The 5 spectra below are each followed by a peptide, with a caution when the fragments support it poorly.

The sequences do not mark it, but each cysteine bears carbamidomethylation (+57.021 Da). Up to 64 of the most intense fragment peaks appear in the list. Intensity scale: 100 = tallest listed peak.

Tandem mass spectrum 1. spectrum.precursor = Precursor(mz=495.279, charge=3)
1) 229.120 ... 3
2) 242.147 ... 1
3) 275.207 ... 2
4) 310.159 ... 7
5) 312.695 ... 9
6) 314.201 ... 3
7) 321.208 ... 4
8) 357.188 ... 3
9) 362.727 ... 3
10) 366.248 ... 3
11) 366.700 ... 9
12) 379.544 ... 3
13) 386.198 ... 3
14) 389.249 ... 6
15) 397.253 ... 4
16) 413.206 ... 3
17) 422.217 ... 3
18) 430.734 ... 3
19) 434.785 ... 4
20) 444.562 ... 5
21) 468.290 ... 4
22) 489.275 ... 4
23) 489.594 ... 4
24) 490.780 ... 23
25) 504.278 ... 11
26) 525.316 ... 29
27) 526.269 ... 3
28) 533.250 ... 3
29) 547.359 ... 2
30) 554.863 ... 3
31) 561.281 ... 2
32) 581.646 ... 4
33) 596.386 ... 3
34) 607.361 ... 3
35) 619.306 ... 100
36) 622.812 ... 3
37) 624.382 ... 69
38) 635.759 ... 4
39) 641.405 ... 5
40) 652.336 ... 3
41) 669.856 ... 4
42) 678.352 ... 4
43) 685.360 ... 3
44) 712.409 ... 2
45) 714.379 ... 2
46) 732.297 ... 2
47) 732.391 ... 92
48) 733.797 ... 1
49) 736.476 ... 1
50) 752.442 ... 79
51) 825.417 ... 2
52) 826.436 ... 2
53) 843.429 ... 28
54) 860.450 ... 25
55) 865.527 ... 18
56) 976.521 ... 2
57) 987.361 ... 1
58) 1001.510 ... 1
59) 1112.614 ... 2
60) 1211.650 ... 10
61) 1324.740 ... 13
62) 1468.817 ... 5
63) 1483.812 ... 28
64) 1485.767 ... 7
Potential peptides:
1. RPTLGVQLDDK[hydroxyisobutyryl]R, 0.90
Elemental formula: C63H110N20O21
Observed mass: 1482.815 Da
Order taken from the database: R1-L4, K11-R12
Annotation:
1) 229.120 ... 3 int(LD)
2) 242.147 ... 1 ?
3) 275.207 ... 2 ?
4) 310.159 ... 7 y4 2+
5) 312.695 ... 9 b6 2+
6) 314.201 ... 3 ?
7) 321.208 ... 4 ?
8) 357.188 ... 3 ?
9) 362.727 ... 3 ?
10) 366.248 ... 3 ?
11) 366.700 ... 9 y5 2+
12) 379.544 ... 3 ?
13) 386.198 ... 3 ?
14) 389.249 ... 6 y2
15) 397.253 ... 4 ?
16) 413.206 ... 3 ?
17) 422.217 ... 3 y6-NH3 2+
18) 430.734 ... 3 ?
19) 434.785 ... 4 ?
20) 444.562 ... 5 ?
21) 468.290 ... 4 b4
22) 489.275 ... 4 precursor-H2O 3+
23) 489.594 ... 4 ?
24) 490.780 ... 23 b9 2+
25) 504.278 ... 11 y3
26) 525.316 ... 29 b5
27) 526.269 ... 3 ?
28) 533.250 ... 3 ?
29) 547.359 ... 2 ?
30) 554.863 ... 3 ?
31) 561.281 ... 2 ?
32) 581.646 ... 4 ?
33) 596.386 ... 3 a6
34) 607.361 ... 3 b6-NH3
35) 619.306 ... 100 y4
36) 622.812 ... 3 ?
37) 624.382 ... 69 b6
38) 635.759 ... 4 ?
39) 641.405 ... 5 ?
40) 652.336 ... 3 ?
41) 669.856 ... 4 ?
42) 678.352 ... 4 ?
43) 685.360 ... 3 ?
44) 712.409 ... 2 ?
45) 714.379 ... 2 y5-H2O
46) 732.297 ... 2 ?
47) 732.391 ... 92 y5
48) 733.797 ... 1 ?
49) 736.476 ... 1 ?
50) 752.442 ... 79 b7
51) 825.417 ... 2 ?
52) 826.436 ... 2 ?
53) 843.429 ... 28 y6-NH3
54) 860.450 ... 25 y6
55) 865.527 ... 18 b8
56) 976.521 ... 2 ?
57) 987.361 ... 1 ?
58) 1001.510 ... 1 ?
59) 1112.614 ... 2 ?
60) 1211.650 ... 10 ?
61) 1324.740 ... 13 ?
62) 1468.817 ... 5 ?
63) 1483.812 ... 28 ?
64) 1485.767 ... 7 ?

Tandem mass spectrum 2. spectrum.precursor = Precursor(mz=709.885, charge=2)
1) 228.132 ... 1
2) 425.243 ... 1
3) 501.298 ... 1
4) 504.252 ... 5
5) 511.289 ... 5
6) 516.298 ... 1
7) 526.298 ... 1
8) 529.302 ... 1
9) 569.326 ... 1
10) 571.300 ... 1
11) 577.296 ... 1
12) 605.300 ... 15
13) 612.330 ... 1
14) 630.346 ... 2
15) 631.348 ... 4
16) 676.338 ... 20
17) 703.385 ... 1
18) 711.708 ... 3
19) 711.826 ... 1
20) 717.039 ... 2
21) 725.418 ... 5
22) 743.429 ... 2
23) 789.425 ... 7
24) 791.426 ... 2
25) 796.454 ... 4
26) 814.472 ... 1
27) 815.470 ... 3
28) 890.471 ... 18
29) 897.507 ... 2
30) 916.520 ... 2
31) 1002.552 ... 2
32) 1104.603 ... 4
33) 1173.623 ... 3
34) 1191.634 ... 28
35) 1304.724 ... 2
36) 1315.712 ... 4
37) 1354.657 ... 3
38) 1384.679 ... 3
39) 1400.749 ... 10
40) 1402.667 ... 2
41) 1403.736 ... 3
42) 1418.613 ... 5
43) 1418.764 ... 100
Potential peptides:
1. NISK[hydroxyisobutyryl]TIATSQNR, 0.90
Elemental formula: C58H103N19O22
Observed mass: 1417.755 Da
Order taken from the database: Q10-R12
Annotation:
1) 228.132 ... 1 b2
2) 425.243 ... 1 ?
3) 501.298 ... 1 ?
4) 504.252 ... 5 y4
5) 511.289 ... 5 b4-H2O
6) 516.298 ... 1 ?
7) 526.298 ... 1 ?
8) 529.302 ... 1 b4
9) 569.326 ... 1 ?
10) 571.300 ... 1 ?
11) 577.296 ... 1 ?
12) 605.300 ... 15 y5
13) 612.330 ... 1 b5-H2O
14) 630.346 ... 2 b5
15) 631.348 ... 4 ?
16) 676.338 ... 20 y6
17) 703.385 ... 1 ?
18) 711.708 ... 3 ?
19) 711.826 ... 1 ?
20) 717.039 ... 2 ?
21) 725.418 ... 5 b6-H2O
22) 743.429 ... 2 b6
23) 789.425 ... 7 y7
24) 791.426 ... 2 ?
25) 796.454 ... 4 b7-H2O
26) 814.472 ... 1 b7
27) 815.470 ... 3 ?
28) 890.471 ... 18 y8
29) 897.507 ... 2 b8-H2O
30) 916.520 ... 2 ?
31) 1002.552 ... 2 b9
32) 1104.603 ... 4 y9
33) 1173.623 ... 3 y10-H2O
34) 1191.634 ... 28 y10
35) 1304.724 ... 2 y11
36) 1315.712 ... 4 ?
37) 1354.657 ... 3 ?
38) 1384.679 ... 3 ?
39) 1400.749 ... 10 ?
40) 1402.667 ... 2 ?
41) 1403.736 ... 3 ?
42) 1418.613 ... 5 ?
43) 1418.764 ... 100 precursor

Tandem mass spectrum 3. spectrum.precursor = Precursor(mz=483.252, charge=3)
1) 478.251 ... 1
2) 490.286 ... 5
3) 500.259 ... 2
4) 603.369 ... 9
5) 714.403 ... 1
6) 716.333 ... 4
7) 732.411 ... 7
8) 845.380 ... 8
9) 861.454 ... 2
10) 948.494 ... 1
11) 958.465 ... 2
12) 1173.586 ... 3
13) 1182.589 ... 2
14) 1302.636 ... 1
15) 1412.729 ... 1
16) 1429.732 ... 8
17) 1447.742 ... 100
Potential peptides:
1. KHYASEEIK[hydroxyisobutyryl]EK, 0.90
Elemental formula: C64H102N16O22
Observed mass: 1446.734 Da
Order taken from the database: K1-H2, Y3-A4, K9-K11
Annotation:
1) 478.251 ... 1 ?
2) 490.286 ... 5 y3
3) 500.259 ... 2 b4
4) 603.369 ... 9 y4
5) 714.403 ... 1 y5-H2O
6) 716.333 ... 4 b6
7) 732.411 ... 7 y5
8) 845.380 ... 8 b7
9) 861.454 ... 2 y6
10) 948.494 ... 1 y7
11) 958.465 ... 2 b8
12) 1173.586 ... 3 ?
13) 1182.589 ... 2 y9
14) 1302.636 ... 1 ?
15) 1412.729 ... 1 ?
16) 1429.732 ... 8 ?
17) 1447.742 ... 100 precursor

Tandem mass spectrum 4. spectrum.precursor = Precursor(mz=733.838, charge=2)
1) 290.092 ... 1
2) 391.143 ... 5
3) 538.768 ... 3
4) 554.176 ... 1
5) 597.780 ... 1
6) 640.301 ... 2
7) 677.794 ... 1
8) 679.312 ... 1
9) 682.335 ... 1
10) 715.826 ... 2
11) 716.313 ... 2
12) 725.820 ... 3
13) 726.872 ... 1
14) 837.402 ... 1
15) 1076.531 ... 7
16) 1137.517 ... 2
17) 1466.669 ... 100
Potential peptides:
1. TSSDPTCVEK[hydroxyisobutyryl]EK, 0.30
2. TSSDPTCVEKEK[hydroxyisobutyryl], 0.05
3. another sequence or form, 0.65
Observed mass: 1465.661 Da
Annotation for the leading candidate:
1) 290.092 ... 1 ?
2) 391.143 ... 5 b4
3) 538.768 ... 3 y8 2+
4) 554.176 ... 1 ?
5) 597.780 ... 1 ?
6) 640.301 ... 2 ?
7) 677.794 ... 1 ?
8) 679.312 ... 1 ?
9) 682.335 ... 1 ?
10) 715.826 ... 2 ?
11) 716.313 ... 2 ?
12) 725.820 ... 3 ?
13) 726.872 ... 1 ?
14) 837.402 ... 1 ?
15) 1076.531 ... 7 y8
16) 1137.517 ... 2 ?
17) 1466.669 ... 100 precursor

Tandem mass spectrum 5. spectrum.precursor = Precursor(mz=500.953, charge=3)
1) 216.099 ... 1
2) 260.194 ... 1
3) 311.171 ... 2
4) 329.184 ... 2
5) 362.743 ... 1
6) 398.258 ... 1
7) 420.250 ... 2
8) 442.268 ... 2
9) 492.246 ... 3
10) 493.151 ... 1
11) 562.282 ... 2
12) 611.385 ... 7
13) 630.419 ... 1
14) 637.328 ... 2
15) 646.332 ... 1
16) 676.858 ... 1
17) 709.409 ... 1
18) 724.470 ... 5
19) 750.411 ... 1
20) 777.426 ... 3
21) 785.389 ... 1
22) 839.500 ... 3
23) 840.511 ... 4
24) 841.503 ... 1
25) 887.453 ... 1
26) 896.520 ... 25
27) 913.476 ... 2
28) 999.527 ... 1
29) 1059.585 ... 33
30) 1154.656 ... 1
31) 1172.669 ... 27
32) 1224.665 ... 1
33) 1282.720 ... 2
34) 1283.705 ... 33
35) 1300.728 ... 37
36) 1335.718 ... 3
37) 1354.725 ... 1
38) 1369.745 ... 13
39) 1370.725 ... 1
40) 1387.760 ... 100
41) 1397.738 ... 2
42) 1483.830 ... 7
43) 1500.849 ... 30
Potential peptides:
1. ISQLYGDLK[hydroxyisobutyryl]HLK, 0.90
Elemental formula: C69H113N17O20
Observed mass: 1499.837 Da
Order taken from the database: K9-H10
Annotation:
1) 216.099 ... 1 int(SQ)
2) 260.194 ... 1 y2
3) 311.171 ... 2 b3-H2O
4) 329.184 ... 2 b3
5) 362.743 ... 1 y5 2+
6) 398.258 ... 1 ?
7) 420.250 ... 2 y6 2+
8) 442.268 ... 2 b4
9) 492.246 ... 3 int(SQLY)
10) 493.151 ... 1 ?
11) 562.282 ... 2 ?
12) 611.385 ... 7 y4
13) 630.419 ... 1 ?
14) 637.328 ... 2 ?
15) 646.332 ... 1 ?
16) 676.858 ... 1 ?
17) 709.409 ... 1 ?
18) 724.470 ... 5 y5
19) 750.411 ... 1 ?
20) 777.426 ... 3 ?
21) 785.389 ... 1 ?
22) 839.500 ... 3 y6
23) 840.511 ... 4 ?
24) 841.503 ... 1 ?
25) 887.453 ... 1 ?
26) 896.520 ... 25 y7
27) 913.476 ... 2 ?
28) 999.527 ... 1 ?
29) 1059.585 ... 33 y8
30) 1154.656 ... 1 y9-H2O
31) 1172.669 ... 27 y9
32) 1224.665 ... 1 ?
33) 1282.720 ... 2 y10-H2O
34) 1283.705 ... 33 y10-NH3
35) 1300.728 ... 37 y10
36) 1335.718 ... 3 ?
37) 1354.725 ... 1 b11
38) 1369.745 ... 13 y11-H2O
39) 1370.725 ... 1 y11-NH3
40) 1387.760 ... 100 y11
41) 1397.738 ... 2 ?
42) 1483.830 ... 7 ?
43) 1500.849 ... 30 precursor

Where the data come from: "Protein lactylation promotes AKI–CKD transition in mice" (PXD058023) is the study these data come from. In terms of species, the sample is from Mus musculus. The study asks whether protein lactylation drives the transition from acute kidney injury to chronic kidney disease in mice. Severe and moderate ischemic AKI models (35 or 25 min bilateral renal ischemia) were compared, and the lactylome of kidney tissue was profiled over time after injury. Digestion of the proteins employed trypsin. Acquired on timsTOF Pro. Multiply charged fragments may be listed at their singly charged m/z, since the data were charge-deconvoluted.